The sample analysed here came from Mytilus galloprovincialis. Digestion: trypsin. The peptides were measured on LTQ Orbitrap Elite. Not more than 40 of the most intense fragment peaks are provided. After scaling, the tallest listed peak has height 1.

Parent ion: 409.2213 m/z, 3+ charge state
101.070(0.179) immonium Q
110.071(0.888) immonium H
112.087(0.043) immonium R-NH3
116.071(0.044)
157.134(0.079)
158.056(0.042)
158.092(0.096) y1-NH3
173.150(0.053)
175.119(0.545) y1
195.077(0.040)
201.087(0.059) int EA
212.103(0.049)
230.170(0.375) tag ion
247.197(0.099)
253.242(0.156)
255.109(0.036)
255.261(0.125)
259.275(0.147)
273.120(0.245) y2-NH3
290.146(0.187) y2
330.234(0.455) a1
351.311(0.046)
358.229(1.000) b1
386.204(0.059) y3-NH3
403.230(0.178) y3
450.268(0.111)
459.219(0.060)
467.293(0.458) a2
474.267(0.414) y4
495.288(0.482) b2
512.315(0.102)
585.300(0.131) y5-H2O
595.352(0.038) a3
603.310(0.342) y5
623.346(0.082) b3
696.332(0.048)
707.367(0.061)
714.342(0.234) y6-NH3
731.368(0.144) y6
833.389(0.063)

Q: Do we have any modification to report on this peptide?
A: Yes - a TMT 6/10/11-plex tag on the N-terminus.

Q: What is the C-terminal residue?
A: Arginine, written R.

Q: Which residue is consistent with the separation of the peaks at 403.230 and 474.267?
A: The observed gap, 71.037, agrees with the residue mass of alanine (A), 71.037.

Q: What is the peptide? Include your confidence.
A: (+229.16)-QHQEAIDR (confident)